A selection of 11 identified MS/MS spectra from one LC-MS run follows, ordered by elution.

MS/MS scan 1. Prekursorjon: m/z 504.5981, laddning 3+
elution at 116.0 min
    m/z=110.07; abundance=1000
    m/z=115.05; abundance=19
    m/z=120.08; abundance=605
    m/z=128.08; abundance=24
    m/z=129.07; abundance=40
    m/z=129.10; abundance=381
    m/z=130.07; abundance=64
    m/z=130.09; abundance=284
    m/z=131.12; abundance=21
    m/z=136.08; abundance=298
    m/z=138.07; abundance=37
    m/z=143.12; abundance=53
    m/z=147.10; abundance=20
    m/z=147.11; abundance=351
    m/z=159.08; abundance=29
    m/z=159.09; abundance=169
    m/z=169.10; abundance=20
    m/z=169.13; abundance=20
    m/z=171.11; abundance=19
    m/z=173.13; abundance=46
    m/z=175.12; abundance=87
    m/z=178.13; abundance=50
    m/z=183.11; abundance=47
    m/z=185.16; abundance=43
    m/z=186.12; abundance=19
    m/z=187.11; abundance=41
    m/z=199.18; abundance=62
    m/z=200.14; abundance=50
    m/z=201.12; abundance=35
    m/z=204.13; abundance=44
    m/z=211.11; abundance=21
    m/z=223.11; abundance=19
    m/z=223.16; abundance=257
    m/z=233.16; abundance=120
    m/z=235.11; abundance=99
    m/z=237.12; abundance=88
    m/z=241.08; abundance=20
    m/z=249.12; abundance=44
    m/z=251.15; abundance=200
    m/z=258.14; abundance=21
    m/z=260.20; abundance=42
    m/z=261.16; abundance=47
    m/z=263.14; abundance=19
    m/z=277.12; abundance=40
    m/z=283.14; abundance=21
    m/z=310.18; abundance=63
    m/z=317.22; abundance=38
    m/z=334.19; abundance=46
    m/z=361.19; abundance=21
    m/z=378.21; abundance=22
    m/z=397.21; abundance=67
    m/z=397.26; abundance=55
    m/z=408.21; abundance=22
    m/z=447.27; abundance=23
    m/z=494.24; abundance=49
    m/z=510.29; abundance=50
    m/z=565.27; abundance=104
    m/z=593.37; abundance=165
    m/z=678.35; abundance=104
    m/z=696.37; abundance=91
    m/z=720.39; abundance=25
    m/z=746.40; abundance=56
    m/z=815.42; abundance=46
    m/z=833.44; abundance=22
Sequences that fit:
1. HIQDALHWLSYK selected as M+1 | 99%
Modified residues: none
Calculated monoisotopic mass: 1509.7728 Da
Peak labels: 147.11 y1, 310.18 y2, 397.21 y3, 510.29 y4, 696.37 y5, 833.44 y6, 251.15 b2, 494.24 b4, 565.27 b5, 283.14 b5++, 678.35 b6, 815.42 b7, 408.21 b7++, 129.10 y1-H2O, 130.09 y1-NH3, 361.19 b3-H2O, 223.16 a2, 173.13 int. LS-CO, 183.11 int. LS-H2O, 201.12 int. LS, 110.07 H immonium, 136.08 Y immonium, 159.09 W immonium

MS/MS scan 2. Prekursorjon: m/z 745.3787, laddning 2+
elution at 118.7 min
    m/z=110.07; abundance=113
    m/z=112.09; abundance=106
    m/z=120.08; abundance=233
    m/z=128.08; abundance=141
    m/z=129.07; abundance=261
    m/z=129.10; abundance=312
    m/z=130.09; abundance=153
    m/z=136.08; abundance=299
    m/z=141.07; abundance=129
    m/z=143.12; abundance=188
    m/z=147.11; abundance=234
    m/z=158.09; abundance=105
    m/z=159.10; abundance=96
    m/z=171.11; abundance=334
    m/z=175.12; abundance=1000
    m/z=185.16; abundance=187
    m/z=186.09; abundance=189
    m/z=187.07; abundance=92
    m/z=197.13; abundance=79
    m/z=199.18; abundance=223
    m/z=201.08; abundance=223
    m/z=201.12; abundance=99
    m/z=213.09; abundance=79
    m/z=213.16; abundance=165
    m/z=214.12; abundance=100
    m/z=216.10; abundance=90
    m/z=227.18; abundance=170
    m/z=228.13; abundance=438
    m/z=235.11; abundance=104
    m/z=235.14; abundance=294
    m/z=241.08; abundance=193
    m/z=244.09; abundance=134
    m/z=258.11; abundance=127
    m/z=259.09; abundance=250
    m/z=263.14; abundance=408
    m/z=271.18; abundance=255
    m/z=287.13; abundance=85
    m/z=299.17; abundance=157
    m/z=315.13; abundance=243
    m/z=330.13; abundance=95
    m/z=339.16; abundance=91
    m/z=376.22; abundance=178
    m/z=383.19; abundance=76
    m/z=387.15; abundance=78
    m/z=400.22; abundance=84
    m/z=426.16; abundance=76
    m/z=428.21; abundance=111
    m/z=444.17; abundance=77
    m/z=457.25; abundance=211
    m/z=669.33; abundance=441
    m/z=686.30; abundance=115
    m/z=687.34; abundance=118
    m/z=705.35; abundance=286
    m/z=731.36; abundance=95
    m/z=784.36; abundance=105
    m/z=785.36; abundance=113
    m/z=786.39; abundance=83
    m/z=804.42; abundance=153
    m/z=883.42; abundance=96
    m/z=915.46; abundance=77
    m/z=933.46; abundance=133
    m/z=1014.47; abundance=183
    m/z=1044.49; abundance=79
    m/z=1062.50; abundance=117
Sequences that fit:
1. YVLVMVDPDAPNR selected as M+1 | 99%
Modified residues: none
Calculated monoisotopic mass: 1487.7442 Da
Peak labels: 175.12 y1, 457.25 y4, 669.33 y6, 784.36 y7, 883.42 y8, 1014.47 y9, 263.14 b2, 376.22 b3, 158.09 y1-NH3, 235.14 a2, 112.09 R-NH3 immonium, 136.08 Y immonium, 785.36 y7 iso1

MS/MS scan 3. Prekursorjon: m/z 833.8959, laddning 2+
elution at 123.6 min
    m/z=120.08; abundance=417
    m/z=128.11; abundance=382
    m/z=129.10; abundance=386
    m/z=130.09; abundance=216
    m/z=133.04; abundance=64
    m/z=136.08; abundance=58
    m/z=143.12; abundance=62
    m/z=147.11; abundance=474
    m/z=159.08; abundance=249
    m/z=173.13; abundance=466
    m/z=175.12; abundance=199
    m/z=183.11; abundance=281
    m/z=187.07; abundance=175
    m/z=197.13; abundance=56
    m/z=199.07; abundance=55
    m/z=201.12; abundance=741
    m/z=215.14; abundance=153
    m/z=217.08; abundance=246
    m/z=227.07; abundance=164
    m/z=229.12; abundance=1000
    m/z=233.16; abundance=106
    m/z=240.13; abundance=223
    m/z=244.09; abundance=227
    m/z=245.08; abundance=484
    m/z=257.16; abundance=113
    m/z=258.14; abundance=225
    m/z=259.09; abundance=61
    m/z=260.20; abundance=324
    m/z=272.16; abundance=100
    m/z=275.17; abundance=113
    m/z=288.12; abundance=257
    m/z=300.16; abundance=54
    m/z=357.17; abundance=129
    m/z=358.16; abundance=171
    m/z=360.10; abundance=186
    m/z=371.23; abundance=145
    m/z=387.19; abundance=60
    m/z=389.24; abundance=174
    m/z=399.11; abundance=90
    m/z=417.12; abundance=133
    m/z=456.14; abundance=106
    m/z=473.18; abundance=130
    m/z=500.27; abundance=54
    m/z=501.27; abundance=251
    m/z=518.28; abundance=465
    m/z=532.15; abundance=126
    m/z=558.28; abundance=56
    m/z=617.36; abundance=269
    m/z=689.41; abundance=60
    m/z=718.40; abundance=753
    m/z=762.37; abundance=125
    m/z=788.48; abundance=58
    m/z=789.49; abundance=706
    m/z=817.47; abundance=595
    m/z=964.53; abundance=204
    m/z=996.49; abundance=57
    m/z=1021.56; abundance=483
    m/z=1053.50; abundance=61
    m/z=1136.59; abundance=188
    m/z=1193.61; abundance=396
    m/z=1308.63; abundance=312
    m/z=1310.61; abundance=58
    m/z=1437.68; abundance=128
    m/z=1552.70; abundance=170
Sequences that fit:
1. IDEDGDGFVTVEELK selected as M+1 | 99%
Modified residues: none
Calculated monoisotopic mass: 1664.7781 Da
Peak labels: 147.11 y1, 260.20 y2, 389.24 y3, 518.28 y4, 617.36 y5, 718.40 y6, 817.47 y7, 964.53 y8, 1021.56 y9, 1136.59 y10, 1193.61 y11, 1308.63 y12, 1437.68 y13, 1552.70 y14, 229.12 b2, 358.16 b3, 473.18 b4, 129.10 y1-H2O, 130.09 y1-NH3, 371.23 y3-H2O, 500.27 y4-H2O, 201.12 a2, 217.08 int. DE-CO, 227.07 int. DE-H2O, 245.08 int. DE, 259.09 int. EE, 360.10 int. DED, 417.12 int. DEDG, 120.08 F immonium

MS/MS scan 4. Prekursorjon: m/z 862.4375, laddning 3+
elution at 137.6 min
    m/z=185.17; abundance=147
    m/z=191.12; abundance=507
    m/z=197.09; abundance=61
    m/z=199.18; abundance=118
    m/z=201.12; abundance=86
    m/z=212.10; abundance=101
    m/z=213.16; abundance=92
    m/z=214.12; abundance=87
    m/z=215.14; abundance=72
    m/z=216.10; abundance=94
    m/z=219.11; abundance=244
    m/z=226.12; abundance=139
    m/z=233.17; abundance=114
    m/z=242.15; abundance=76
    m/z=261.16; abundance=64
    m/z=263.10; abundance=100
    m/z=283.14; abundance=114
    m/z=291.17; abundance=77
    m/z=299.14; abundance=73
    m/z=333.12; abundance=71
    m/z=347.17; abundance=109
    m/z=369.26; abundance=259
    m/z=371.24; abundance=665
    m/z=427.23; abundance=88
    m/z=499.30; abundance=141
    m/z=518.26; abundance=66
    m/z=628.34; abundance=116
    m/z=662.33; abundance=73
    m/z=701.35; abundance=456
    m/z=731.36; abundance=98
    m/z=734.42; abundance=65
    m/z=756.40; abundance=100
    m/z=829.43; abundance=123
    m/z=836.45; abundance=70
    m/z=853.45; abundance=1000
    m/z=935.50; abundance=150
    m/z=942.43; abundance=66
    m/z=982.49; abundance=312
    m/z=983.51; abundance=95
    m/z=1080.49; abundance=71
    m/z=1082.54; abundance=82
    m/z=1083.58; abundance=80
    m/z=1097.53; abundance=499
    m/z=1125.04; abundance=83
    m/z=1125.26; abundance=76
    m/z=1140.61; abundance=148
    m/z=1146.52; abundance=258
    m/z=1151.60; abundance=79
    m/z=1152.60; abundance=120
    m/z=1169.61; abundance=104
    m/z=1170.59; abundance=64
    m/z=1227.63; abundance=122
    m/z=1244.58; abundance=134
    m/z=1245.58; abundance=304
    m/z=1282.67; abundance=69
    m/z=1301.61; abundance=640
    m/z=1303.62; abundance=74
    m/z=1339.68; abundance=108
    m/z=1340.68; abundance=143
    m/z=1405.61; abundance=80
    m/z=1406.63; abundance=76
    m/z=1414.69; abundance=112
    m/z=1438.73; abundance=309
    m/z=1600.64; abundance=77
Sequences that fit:
1. VLRPPGGGSNFSLGFDEPQEQPVR selected as M+2 | 99%
Modified residues: none
Calculated monoisotopic mass: 2582.2877 Da
Peak labels: 371.24 y3, 499.30 y4, 628.34 y5, 756.40 y6, 853.45 y7, 427.23 y7++, 982.49 y8, 1097.53 y9, 1244.58 y10, 1301.61 y11, 1414.69 y12, 213.16 b2, 369.26 b3, 734.42 b8, 935.50 b10, 1169.61 b12, 1282.67 b13, 1080.49 y9-NH3, 1151.60 b12-H2O, 185.17 a2, 201.12 int. SL, 212.10 int. PGG, 226.12 int. PQ, 263.10 int. FD, 1152.60 b12-H2O iso1, 1245.58 y10 iso1

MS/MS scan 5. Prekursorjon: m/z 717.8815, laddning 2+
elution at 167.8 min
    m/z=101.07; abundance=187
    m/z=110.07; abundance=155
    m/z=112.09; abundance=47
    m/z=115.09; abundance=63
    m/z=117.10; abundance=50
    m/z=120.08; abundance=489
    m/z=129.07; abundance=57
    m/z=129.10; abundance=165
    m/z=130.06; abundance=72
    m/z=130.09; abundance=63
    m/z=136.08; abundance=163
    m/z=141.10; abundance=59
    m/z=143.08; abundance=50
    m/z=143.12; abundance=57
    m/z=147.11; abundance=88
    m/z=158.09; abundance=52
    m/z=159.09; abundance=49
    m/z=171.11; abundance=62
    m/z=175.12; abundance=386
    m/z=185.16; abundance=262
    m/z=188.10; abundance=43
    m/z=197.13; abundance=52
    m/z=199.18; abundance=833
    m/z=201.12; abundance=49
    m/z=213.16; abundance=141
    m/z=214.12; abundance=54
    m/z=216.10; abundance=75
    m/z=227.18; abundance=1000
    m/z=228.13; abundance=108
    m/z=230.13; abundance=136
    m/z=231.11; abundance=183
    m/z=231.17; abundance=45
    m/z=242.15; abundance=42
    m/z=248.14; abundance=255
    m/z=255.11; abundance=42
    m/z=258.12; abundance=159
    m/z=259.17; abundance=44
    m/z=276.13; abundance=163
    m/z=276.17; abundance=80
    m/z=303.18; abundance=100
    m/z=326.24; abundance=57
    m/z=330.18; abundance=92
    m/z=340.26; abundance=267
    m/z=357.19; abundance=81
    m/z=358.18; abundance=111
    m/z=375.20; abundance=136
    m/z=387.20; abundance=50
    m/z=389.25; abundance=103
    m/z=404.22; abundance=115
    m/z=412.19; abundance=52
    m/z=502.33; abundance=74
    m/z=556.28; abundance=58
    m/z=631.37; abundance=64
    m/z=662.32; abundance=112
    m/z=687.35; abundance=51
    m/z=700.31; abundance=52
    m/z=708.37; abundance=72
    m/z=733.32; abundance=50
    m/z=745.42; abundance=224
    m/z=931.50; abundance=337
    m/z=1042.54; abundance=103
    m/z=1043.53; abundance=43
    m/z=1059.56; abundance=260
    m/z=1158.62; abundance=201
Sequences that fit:
1. QFVQWNEILTR selected as M+1 | 99%
Modified residues: none
Calculated monoisotopic mass: 1432.7463 Da
Peak labels: 175.12 y1, 276.17 y2, 389.25 y3, 502.33 y4, 631.37 y5, 745.42 y6, 931.50 y7, 1059.56 y8, 1158.62 y9, 276.13 b2, 375.20 b3, 158.09 y1-NH3, 1042.54 y8-NH3, 258.12 b2-H2O, 357.19 b3-H2O, 358.18 b3-NH3, 101.07 a1, 248.14 a2, 708.37 precursor-H2O++, 199.18 int. IL-CO, 227.18 int. IL, 228.13 int. VQ, 112.09 R-NH3 immonium, 120.08 F immonium, 159.09 W immonium

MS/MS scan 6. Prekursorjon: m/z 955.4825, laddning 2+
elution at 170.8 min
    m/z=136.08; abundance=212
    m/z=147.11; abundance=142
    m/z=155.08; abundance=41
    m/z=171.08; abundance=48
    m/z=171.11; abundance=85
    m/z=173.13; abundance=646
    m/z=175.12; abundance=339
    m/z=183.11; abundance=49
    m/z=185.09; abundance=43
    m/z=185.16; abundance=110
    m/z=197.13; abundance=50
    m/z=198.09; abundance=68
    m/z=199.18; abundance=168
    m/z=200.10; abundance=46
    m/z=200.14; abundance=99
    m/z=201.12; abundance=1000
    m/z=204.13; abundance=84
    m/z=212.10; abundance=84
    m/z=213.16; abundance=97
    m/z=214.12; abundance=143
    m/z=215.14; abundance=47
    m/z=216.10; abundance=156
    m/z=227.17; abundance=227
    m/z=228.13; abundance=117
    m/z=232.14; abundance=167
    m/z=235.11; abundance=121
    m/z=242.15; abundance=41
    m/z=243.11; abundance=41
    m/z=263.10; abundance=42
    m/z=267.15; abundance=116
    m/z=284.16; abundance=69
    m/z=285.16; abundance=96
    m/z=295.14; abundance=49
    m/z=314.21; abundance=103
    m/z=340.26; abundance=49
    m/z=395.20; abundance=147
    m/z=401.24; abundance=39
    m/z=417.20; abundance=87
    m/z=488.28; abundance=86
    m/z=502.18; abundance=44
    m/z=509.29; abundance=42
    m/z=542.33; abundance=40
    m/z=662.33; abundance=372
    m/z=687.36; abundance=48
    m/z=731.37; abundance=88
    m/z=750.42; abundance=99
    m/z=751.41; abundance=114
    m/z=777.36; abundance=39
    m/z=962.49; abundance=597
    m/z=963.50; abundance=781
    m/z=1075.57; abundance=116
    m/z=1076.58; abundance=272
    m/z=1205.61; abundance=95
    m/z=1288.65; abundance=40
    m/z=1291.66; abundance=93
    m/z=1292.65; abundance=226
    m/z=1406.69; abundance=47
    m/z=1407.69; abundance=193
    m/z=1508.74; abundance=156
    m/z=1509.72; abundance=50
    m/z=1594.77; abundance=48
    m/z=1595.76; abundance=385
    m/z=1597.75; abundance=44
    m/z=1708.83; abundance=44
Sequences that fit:
1. TVISTDSELPDELLYGR selected as M+2 | 99%
Modified residues: none
Calculated monoisotopic mass: 1906.9524 Da
Peak labels: 175.12 y1, 232.14 y2, 395.20 y3, 750.42 y6, 962.49 y8, 1075.57 y9, 1291.66 y11, 1406.69 y12, 1594.77 y14, 201.12 b2, 314.21 b3, 401.24 b4, 183.11 b2-H2O, 173.13 a2, 417.20 int. ISTD, 136.08 Y immonium, 751.41 y6 iso1, 963.50 y8 iso1, 1076.58 y9 iso1, 1407.69 y12 iso1, 1595.76 y14 iso1

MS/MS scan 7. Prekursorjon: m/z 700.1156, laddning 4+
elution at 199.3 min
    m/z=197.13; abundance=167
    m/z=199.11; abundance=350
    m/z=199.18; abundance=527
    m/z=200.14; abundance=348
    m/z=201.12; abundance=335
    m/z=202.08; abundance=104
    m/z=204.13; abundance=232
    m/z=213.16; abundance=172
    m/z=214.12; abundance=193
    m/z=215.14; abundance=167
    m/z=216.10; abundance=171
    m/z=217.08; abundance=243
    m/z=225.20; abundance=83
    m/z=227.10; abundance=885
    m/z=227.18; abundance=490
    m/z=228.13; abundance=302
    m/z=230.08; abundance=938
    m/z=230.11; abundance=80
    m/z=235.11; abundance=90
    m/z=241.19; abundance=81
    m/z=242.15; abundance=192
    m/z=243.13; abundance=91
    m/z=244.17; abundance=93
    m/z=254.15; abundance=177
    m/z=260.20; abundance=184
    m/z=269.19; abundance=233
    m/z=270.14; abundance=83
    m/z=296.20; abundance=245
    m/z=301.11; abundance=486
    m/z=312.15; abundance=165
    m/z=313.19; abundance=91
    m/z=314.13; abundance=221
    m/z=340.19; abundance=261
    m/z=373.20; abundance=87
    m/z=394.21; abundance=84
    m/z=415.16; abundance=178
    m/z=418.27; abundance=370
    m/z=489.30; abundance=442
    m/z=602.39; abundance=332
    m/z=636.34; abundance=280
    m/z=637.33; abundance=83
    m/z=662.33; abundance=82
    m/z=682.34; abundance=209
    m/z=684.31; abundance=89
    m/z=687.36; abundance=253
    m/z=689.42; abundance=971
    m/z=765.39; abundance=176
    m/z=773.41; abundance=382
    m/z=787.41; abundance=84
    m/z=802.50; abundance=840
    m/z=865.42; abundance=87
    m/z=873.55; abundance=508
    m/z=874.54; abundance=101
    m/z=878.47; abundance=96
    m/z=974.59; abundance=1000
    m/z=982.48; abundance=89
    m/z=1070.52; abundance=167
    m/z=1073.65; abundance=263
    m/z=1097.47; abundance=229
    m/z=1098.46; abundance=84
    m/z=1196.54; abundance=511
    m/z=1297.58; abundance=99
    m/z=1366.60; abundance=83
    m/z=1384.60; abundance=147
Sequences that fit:
1. NDANPETHAFVTSPEIVTALSIAGTLK selected as M+1 | 99%
Modified residues: none
Calculated monoisotopic mass: 2795.4341 Da
Peak labels: 260.20 y2, 418.27 y4, 489.30 y5, 602.39 y6, 689.42 y7, 802.50 y8, 873.55 y9, 974.59 y10, 1073.65 y11, 230.08 b2, 301.11 b3, 415.16 b4, 1097.47 b10, 1196.54 b11, 1297.58 b12, 1384.60 b13, 201.12 y4-NH3++, 1366.60 b13-H2O, 684.31 b13-NH3++, 202.08 a2, 197.13 int. TL-H2O, 199.11 int. PE-CO, 213.16 int. IV, 215.14 int. TL, 227.10 int. PE, 230.11 int. AGT, 242.15 int. IAG, 243.13 int. EI, 314.13 int. SPE, 340.19 int. PEI

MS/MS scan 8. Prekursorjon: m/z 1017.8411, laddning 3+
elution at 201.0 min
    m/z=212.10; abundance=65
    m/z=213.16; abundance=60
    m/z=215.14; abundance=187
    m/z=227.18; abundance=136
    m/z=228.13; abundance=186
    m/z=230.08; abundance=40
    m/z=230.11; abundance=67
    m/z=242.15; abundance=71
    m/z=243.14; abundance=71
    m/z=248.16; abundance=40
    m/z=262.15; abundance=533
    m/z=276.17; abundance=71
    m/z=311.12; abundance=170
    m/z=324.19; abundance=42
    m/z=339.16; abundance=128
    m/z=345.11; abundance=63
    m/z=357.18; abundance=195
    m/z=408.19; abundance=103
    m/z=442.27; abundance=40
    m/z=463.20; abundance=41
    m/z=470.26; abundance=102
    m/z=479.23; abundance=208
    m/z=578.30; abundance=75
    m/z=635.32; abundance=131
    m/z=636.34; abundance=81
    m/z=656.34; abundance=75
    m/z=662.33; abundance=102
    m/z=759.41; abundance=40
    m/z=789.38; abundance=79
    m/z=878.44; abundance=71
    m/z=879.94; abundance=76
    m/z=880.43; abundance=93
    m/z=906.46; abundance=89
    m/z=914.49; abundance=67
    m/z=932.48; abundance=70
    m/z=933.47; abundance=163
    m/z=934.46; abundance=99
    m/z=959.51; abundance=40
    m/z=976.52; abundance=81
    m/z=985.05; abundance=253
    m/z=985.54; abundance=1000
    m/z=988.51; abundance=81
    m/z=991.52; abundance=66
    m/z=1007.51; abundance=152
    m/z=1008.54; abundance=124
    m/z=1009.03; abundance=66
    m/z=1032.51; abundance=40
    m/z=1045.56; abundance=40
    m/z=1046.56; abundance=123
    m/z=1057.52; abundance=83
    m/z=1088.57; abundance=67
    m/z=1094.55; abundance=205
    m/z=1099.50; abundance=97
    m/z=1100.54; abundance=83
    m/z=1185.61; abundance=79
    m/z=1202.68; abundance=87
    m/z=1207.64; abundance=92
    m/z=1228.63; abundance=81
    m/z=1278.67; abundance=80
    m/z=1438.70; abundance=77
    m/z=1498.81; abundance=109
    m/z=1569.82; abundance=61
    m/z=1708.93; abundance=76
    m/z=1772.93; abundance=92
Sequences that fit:
1. TEDAALQTQVIAAATQC[Carbamidomethyl]ALSTSQLVAC[Carbamidomethyl]TK selected as M+1 | 85%
2. TEDAALQTQVIAAATQ[Deamidated]C[Carbamidomethyl]ALSTSQLVAC[Carbamidomethyl]TK | 5%
Either deamidation, or the instrument picked a heavier isotope.
Modified residues: carbamidomethylation on C17 and carbamidomethylation on C27
Calculated monoisotopic mass: 3049.5060 Da
Peak labels (first sequence): 248.16 y2, 408.19 y3, 479.23 y4, 578.30 y5, 906.46 y8, 1007.51 y9, 1094.55 y10, 1207.64 y11, 1278.67 y12, 1438.70 y13, 1057.52 b10, 988.51 y19-H2O++

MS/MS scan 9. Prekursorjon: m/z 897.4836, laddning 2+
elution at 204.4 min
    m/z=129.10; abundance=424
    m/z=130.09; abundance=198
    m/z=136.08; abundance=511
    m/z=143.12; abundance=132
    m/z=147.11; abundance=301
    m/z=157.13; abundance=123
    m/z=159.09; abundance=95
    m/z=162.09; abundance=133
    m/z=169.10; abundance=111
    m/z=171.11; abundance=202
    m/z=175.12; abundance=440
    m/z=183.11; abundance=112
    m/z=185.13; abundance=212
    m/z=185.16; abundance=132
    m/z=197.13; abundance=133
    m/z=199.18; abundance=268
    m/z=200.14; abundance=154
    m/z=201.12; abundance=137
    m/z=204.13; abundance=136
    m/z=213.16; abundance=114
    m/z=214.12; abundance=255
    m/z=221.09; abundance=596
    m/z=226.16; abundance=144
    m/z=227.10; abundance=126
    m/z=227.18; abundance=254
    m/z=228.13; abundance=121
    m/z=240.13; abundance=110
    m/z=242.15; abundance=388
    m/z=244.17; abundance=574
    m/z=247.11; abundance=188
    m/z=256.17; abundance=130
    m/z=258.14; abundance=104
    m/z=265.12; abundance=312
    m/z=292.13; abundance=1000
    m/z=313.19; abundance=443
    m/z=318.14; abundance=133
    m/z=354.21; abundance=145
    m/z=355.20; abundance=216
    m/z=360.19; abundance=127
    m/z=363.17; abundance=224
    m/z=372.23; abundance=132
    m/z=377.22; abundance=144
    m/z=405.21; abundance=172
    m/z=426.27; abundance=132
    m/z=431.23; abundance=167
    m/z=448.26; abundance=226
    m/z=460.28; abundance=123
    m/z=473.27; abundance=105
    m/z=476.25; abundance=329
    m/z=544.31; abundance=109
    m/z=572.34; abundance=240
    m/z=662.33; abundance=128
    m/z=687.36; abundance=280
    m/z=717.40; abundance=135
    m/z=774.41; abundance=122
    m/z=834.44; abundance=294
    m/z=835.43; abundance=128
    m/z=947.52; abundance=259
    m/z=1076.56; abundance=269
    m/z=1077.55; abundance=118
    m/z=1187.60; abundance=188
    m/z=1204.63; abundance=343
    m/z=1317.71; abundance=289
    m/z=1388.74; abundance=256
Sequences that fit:
1. YGALALQEIFDSIQPK selected as M+1 | 99%
Modified residues: none
Calculated monoisotopic mass: 1791.9407 Da
Peak labels: 147.11 y1, 244.17 y2, 372.23 y3, 572.34 y5, 834.44 y7, 947.52 y8, 1076.56 y9, 1204.63 y10, 1317.71 y11, 1388.74 y12, 221.09 b2, 292.13 b3, 405.21 b4, 476.25 b5, 717.40 b7, 129.10 y1-H2O, 130.09 y1-NH3, 226.16 y2-H2O, 354.21 y3-H2O, 355.20 y3-NH3, 1187.60 y10-NH3, 377.22 a4, 448.26 a5, 157.13 int. AL-CO, 183.11 int. SI-H2O, 185.13 int. AL, 201.12 int. SI, 242.15 int. LQ, 256.17 int. ALA, 313.19 int. ALQ, 426.27 int. LALQ, 136.08 Y immonium

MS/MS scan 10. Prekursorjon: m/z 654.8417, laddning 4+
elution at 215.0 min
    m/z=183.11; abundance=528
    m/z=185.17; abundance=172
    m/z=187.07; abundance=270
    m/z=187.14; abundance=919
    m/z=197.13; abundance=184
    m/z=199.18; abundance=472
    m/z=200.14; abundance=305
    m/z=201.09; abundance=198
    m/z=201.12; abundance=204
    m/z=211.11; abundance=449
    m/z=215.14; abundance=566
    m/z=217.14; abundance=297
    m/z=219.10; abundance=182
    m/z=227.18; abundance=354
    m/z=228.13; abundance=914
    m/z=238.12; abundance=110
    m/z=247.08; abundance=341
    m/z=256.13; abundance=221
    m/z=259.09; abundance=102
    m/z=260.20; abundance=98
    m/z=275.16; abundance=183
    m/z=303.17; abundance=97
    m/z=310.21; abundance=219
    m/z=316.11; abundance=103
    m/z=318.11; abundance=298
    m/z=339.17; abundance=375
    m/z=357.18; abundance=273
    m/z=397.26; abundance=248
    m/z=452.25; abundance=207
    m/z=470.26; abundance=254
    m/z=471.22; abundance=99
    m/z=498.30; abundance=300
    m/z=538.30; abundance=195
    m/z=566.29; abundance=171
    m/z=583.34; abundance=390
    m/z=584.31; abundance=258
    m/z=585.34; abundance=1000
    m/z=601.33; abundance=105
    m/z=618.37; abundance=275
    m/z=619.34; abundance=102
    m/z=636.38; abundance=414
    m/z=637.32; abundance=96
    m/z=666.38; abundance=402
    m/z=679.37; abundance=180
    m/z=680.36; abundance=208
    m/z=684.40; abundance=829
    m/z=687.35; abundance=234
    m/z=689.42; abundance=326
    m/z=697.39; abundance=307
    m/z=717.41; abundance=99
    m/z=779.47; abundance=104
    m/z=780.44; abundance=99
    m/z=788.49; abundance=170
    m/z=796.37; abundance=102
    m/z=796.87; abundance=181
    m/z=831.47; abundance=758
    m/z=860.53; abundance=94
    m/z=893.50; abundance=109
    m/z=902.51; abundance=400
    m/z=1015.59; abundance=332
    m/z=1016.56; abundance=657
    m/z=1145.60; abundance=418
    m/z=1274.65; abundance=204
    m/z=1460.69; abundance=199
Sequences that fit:
1. LNPSATLLTIMDAEENAFVSTHIK selected as M+1 | 99%
Modified residues: none
Calculated monoisotopic mass: 2614.3313 Da
Peak labels: 260.20 y2, 397.26 y3, 498.30 y4, 585.34 y5, 684.40 y6, 831.47 y7, 902.51 y8, 1016.56 y9, 1145.60 y10, 1274.65 y11, 1460.69 y13, 796.37 y14++, 228.13 b2, 584.31 b6, 697.39 b7, 666.38 y6-H2O, 211.11 b2-NH3, 566.29 b6-H2O, 679.37 b7-H2O, 680.36 b7-NH3, 893.50 b9-H2O, 200.14 a2, 187.07 int. DA, 187.14 int. TL-CO, 197.13 int. TL-H2O, 199.18 int. LL-CO, 201.09 int. AE, 215.14 int. TL, 227.18 int. LL, 238.12 int. PSA-H2O, 247.08 int. MD, 256.13 int. PSA, 259.09 int. EE, 316.11 int. DAE, 318.11 int. MDA, 357.18 int. PSAT, 470.26 int. PSATL, 583.34 int. PSATLL, 796.87 y14++ iso1

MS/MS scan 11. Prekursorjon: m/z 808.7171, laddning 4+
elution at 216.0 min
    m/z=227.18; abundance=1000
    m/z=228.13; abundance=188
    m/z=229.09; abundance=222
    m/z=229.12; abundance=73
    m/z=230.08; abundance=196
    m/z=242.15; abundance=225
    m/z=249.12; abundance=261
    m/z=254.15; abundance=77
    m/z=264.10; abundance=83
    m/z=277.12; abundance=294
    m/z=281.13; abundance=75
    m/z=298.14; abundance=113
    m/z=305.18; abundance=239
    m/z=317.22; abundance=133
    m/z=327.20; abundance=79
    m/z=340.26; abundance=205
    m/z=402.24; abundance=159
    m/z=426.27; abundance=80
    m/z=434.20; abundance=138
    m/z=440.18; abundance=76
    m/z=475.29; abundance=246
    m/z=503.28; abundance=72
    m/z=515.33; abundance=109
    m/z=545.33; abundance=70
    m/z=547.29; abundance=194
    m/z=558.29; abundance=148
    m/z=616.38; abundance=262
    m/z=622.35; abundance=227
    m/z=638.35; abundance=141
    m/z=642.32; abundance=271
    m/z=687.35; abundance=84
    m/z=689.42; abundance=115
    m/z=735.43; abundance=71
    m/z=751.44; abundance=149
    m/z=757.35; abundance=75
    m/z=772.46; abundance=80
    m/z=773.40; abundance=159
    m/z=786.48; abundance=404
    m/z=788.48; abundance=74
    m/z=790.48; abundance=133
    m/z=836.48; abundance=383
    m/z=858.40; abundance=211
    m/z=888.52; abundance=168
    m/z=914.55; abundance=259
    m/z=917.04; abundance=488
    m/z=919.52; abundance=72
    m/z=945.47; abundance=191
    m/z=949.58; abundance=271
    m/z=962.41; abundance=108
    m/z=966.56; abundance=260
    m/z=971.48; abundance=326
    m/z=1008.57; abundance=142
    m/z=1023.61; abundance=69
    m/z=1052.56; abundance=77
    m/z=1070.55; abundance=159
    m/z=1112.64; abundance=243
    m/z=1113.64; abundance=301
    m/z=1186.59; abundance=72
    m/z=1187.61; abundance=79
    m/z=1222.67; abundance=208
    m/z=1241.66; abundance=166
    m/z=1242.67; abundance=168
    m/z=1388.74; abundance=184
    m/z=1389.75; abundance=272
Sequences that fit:
1. TFANITPAEVAALVGPERGPLLVQGLTLGGLR selected as M+1 | 90%
Modified residues: none
Calculated monoisotopic mass: 3229.8187 Da
Peak labels: 402.24 y4, 515.33 y5, 616.38 y6, 786.48 y8, 914.55 y9, 888.52 y17++, 917.04 y18++, 966.56 y19++, 249.12 b2, 434.20 b4, 547.29 b5, 945.47 b9, 1242.67 b25-H2O++, 228.13 int. LGG, 242.15 int. VAA, 254.15 int. VGP, 298.14 int. PAE

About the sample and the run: The sample comes from Taeniopygia guttata. The proteins underwent trypsin digestion. Mass spectrometer Q Exactive, fragmentation HCD.